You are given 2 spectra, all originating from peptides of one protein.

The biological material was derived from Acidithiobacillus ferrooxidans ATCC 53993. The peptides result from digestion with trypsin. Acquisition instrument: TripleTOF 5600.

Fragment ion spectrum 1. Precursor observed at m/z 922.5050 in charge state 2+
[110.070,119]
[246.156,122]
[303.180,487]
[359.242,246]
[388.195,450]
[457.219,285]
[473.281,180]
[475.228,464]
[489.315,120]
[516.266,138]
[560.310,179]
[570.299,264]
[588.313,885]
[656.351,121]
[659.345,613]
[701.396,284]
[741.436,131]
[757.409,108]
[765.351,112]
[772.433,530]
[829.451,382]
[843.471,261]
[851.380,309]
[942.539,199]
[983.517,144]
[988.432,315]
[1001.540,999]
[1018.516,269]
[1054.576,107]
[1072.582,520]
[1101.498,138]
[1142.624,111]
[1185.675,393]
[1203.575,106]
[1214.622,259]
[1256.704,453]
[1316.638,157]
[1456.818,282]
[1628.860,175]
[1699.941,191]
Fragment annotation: y(2) (246.156), y(3) (359.242), y(7) (741.436), y(9) (1001.540), y(10) (1072.582), y(11) (1185.675), y(12) (1256.704), y(14) (1456.818), y(16) (1628.860), b(3) (388.195), b(4) (475.228), b(5) (588.313), b(6) (659.345), b(7) (772.433), b(8) (843.471), y(10)-H2O (1054.576), b(4)-H2O (457.219), b(5)-H2O (570.299)
Plausible peptides:
#1 [iTRAQ4plex]-AGDSIALAPYPVADLAR, 99%

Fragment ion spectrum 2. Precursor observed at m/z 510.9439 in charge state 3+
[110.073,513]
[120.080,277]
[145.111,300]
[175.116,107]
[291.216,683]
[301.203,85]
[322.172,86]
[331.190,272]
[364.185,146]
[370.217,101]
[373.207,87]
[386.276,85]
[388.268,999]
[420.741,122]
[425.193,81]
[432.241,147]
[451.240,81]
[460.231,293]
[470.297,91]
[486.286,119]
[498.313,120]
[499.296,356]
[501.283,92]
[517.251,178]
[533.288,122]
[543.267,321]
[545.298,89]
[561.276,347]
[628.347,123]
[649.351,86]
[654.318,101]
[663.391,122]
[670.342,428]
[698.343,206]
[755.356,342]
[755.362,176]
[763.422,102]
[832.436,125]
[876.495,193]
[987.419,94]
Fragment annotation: y(1) (291.216), y(2) (388.268), y(4) (663.391), b(1) (331.190), b(2) (460.231), b(3) (561.276), b(4) (698.343), b(5) (755.362), y(3)-H2O (498.313), y(3)-NH3 (499.296), b(3)-H2O (543.267), a(2) (432.241), a(3) (533.288), a(4) (670.342), imm. H (110.073), imm. F (120.080), tag ion (145.111)
Plausible peptides:
#1 [iTRAQ4plex]-WETHGLFQPK[iTRAQ4plex], 99%

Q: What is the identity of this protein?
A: Valine--tRNA ligase (valS, A0A2W1KKC5).

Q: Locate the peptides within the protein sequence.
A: WETHGLFQPK (22-31), AGDSIALAPYPVADLAR (759-775).

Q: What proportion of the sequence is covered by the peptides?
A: 27 of 938 residues (3%).